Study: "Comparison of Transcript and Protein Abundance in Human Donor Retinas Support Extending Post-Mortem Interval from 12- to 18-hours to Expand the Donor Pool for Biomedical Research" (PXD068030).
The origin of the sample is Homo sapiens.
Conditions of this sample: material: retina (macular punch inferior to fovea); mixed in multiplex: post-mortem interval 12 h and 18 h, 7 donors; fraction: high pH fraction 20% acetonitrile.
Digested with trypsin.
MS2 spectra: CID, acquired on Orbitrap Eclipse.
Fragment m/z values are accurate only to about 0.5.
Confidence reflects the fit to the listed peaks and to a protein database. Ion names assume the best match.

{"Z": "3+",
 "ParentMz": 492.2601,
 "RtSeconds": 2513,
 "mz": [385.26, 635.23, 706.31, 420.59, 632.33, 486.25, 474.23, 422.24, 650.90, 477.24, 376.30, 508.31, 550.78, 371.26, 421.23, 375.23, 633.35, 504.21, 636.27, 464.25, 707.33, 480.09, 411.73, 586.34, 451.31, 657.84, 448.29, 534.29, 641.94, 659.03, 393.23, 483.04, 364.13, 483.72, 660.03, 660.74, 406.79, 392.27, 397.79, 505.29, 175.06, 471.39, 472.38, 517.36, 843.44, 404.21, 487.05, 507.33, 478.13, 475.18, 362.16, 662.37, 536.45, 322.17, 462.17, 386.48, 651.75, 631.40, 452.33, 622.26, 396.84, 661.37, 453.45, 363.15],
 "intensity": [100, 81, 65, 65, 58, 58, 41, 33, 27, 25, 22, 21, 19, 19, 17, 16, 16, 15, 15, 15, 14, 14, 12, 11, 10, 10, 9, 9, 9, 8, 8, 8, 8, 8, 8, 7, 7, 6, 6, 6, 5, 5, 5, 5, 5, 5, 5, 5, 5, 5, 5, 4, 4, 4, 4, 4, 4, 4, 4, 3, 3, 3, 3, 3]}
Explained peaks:
* 175.06 = y(1)
* 375.23 = y(3)
* 504.21 = y(4)
* 635.23 = y(5)
* 706.31 = y(6)
* 843.44 = y(7)
* 422.24 = y(7)²⁺
* 480.09 = y(8)²⁺
* 536.45 = y(9)²⁺
* 404.21 = b(1)
* 517.36 = b(2)
* 632.33 = b(3)
* 385.26 = b(4)²⁺
* 420.59 = b(5)²⁺
* 550.78 = b(7)²⁺
* 586.34 = b(8)²⁺
* 650.90 = b(9)²⁺
* 411.73 = b(5)-H2O²⁺
* 477.24 = b(6)-H2O²⁺
* 641.94 = b(9)-H2O²⁺
* 376.30 = a(1)
* 505.29 = y(4) iso1
* 633.35 = b(3) iso1
* 636.27 = y(5) iso1
* 707.33 = y(6) iso1
Best hit: [TMTpro]-VLDHAMEAER [0.99]
Modified residues: a TMTpro tag on the N-terminus
Formula: C56[13C]7H104N16[15N]2O20S
Monoisotopic mass: 1473.7571 Da
Share of listed intensity explained: 64%
Cleavages seen: 9 of 9
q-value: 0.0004
Source protein: Spectrin beta chain, non-erythrocytic 2 (SPTBN2, O15020)
Location: 296-305
Taxon: Homo sapiens
Measured neutral mass: 1473.758 Da